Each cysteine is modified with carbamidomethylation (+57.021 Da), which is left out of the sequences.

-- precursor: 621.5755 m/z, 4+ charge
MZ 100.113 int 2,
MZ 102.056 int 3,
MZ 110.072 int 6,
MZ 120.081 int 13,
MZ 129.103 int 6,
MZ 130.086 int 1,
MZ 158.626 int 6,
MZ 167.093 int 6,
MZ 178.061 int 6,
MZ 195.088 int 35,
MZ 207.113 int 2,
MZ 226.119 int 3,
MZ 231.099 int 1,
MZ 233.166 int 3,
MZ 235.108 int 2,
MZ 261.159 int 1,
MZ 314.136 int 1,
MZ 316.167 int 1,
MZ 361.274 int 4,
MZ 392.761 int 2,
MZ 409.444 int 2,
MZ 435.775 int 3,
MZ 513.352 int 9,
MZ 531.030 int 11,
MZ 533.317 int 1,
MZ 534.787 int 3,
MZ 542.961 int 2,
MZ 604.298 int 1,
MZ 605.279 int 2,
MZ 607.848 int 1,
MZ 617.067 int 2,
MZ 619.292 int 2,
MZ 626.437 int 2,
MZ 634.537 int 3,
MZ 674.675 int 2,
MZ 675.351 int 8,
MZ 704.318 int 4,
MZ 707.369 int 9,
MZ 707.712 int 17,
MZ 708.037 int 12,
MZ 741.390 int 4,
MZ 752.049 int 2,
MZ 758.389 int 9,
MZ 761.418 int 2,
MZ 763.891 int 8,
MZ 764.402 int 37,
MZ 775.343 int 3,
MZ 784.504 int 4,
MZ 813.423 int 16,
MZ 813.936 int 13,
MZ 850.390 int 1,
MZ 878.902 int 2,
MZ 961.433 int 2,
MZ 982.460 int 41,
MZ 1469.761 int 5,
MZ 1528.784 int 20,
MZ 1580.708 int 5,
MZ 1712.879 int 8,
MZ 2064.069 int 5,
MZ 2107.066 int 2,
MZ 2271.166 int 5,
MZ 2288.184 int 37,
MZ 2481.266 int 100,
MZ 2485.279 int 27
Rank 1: GHPQADENLGHLGGASGTGTLLRPK
Confidence in the match: 0.90
Modifications: none; Formula: C105H171N35O35; Theoretical neutral mass: 2482.2677 Da; Matched intensity: 17%; Order not shown by the fragments: G1-H2, P3-Q4, A5-L9, G10-L12, G13-T18, L22-K25
Peak annotations:
MZ 100.113 int 2 annotation unassigned,
MZ 102.056 int 3 annotation imm. E,
MZ 110.072 int 6 annotation imm. H,
MZ 120.081 int 13 annotation unassigned,
MZ 129.103 int 6 annotation y1-H2O,
MZ 130.086 int 1 annotation y1-NH3,
MZ 158.626 int 6 annotation unassigned,
MZ 167.093 int 6 annotation a2,
MZ 178.061 int 6 annotation unassigned,
MZ 195.088 int 35 annotation b2,
MZ 207.113 int 2 annotation unassigned,
MZ 226.119 int 3 annotation unassigned,
MZ 231.099 int 1 annotation unassigned,
MZ 233.166 int 3 annotation unassigned,
MZ 235.108 int 2 annotation unassigned,
MZ 261.159 int 1 annotation unassigned,
MZ 314.136 int 1 annotation unassigned,
MZ 316.167 int 1 annotation unassigned,
MZ 361.274 int 4 annotation unassigned,
MZ 392.761 int 2 annotation y7++,
MZ 409.444 int 2 annotation unassigned,
MZ 435.775 int 3 annotation unassigned,
MZ 513.352 int 9 annotation y4,
MZ 531.030 int 11 annotation unassigned,
MZ 533.317 int 1 annotation unassigned,
MZ 534.787 int 3 annotation unassigned,
MZ 542.961 int 2 annotation unassigned,
MZ 604.298 int 1 annotation unassigned,
MZ 605.279 int 2 annotation unassigned,
MZ 607.848 int 1 annotation y13++,
MZ 617.067 int 2 annotation parent-H2O++++,
MZ 619.292 int 2 annotation unassigned,
MZ 626.437 int 2 annotation y5,
MZ 634.537 int 3 annotation unassigned,
MZ 674.675 int 2 annotation unassigned,
MZ 675.351 int 8 annotation unassigned,
MZ 704.318 int 4 annotation unassigned,
MZ 707.369 int 9 annotation unassigned,
MZ 707.712 int 17 annotation unassigned,
MZ 708.037 int 12 annotation unassigned,
MZ 741.390 int 4 annotation unassigned,
MZ 752.049 int 2 annotation unassigned,
MZ 758.389 int 9 annotation unassigned,
MZ 761.418 int 2 annotation y16++,
MZ 763.891 int 8 annotation unassigned,
MZ 764.402 int 37 annotation unassigned,
MZ 775.343 int 3 annotation unassigned,
MZ 784.504 int 4 annotation y7,
MZ 813.423 int 16 annotation unassigned,
MZ 813.936 int 13 annotation unassigned,
MZ 850.390 int 1 annotation b18++,
MZ 878.902 int 2 annotation b19++,
MZ 961.433 int 2 annotation unassigned,
MZ 982.460 int 41 annotation unassigned,
MZ 1469.761 int 5 annotation unassigned,
MZ 1528.784 int 20 annotation unassigned,
MZ 1580.708 int 5 annotation b17-H2O,
MZ 1712.879 int 8 annotation unassigned,
MZ 2064.069 int 5 annotation y21,
MZ 2107.066 int 2 annotation unassigned,
MZ 2271.166 int 5 annotation y23-H2O,
MZ 2288.184 int 37 annotation unassigned,
MZ 2481.266 int 100 annotation unassigned,
MZ 2485.279 int 27 annotation unassigned

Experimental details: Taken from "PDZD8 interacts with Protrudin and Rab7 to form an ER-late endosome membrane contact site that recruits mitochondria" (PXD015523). Taxon: Homo sapiens. Conditions of this sample: strain: HCT116; material: cells; treatment: DSP crosslinking; extract: immunoprecipitation, on-bead tryptic digest. The enzyme used for digestion was trypsin. The instrument used was Q Exactive Plus. Where isotope peaks gave a fragment's charge, it was converted to its singly charged m/z.